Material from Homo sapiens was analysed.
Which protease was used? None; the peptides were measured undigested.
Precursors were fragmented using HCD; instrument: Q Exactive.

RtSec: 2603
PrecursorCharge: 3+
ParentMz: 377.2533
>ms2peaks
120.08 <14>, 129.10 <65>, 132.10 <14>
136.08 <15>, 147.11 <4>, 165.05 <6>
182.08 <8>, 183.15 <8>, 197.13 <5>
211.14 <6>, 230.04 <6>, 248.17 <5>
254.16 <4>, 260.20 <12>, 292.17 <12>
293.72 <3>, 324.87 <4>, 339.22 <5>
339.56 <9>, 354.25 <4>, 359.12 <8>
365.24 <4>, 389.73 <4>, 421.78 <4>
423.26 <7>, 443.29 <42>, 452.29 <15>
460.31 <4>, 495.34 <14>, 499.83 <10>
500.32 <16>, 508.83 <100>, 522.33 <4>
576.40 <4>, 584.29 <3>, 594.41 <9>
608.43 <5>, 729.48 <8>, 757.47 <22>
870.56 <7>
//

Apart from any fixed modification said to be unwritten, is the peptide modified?
No reportable modification.

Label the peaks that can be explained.
132.10 [y_1]; 260.20 [y_2]; 423.26 [y_3]; 522.33 [y_4]; 460.31 [y_7 2+]; 508.83 [y_8 2+]; 339.56 [y_8 3+]; 211.14 [b_2]; 608.43 [b_5]; 354.25 [b_6 2+]; 870.56 [b_7]; 499.83 [b_8 2+]; 500.32 [y_8-NH3 2+]; 183.15 [a_2]; 254.16 [int. PR]; 292.17 [int. YK]; 495.34 [int. PRLK]; 594.41 [int. PRLKV]; 757.47 [int. PRLKVY]; 136.08 [Y immonium]

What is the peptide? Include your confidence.
LPRLKVYKL (confidence 0.98)